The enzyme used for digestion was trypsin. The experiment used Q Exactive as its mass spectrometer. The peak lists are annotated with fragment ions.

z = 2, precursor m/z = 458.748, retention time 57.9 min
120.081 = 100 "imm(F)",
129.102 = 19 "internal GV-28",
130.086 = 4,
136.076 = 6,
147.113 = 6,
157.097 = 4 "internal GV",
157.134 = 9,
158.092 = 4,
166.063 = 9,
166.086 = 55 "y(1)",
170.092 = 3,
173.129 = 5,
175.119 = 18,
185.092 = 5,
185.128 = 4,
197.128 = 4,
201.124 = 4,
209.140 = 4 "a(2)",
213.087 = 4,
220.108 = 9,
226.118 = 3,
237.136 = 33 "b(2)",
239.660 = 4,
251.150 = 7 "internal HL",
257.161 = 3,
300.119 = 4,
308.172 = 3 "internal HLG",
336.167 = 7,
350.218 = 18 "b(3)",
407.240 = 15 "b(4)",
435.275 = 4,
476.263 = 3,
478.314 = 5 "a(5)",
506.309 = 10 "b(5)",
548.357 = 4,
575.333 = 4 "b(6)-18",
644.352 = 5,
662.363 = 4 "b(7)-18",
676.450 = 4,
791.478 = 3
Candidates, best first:
  VHLGVSSAF (near certain)
Intensity explained: 67% | Bond coverage: 5 of 8 | Measured neutral mass: 915.481 Da | Termini: one end was not made by the enzyme | Stretches of unproven order: V1-H2, S6-A8